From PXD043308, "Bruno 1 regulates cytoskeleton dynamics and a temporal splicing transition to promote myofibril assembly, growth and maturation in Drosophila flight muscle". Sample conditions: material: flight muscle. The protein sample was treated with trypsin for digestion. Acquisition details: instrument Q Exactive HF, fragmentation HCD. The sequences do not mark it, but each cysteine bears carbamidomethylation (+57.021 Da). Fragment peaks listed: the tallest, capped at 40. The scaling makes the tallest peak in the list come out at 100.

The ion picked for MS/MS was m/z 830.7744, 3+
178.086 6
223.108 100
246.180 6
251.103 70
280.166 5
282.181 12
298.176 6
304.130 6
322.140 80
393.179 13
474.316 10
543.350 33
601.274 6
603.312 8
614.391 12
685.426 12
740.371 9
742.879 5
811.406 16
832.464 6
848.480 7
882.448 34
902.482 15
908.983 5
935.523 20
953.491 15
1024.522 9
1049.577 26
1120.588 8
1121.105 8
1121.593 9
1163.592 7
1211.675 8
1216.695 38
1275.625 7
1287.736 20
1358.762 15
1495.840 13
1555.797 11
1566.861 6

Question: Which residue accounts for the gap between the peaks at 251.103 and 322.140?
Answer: The gap is 71.037, which matches alanine (A), residue mass 71.037.

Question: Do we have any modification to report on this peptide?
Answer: No, none.

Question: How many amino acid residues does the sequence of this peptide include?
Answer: It contains 25 residues.

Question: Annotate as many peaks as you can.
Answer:
a2 223.108
y2 246.180
b2 251.103
PTV-H2O internal 280.166
PAI internal 282.181
PTV internal 298.176
b3-H2O 304.130
b3 322.140
b4 393.179
y5 543.350
PAISYA internal 603.312
y6 614.391
y7 685.426
y8 848.480
y18++ 908.983
y9 935.523
y21++ 1049.577
y23++ 1120.588
b24-H2O++ 1163.592
y12 1216.695
y13 1287.736
y14 1358.762
y15 1495.840
b16 1555.797
y16 1566.861

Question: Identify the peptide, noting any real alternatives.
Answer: SYAAPAISYAHAAPAISYAAPTVVK
Confidence in the match: 99%

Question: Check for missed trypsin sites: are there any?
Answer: No, none.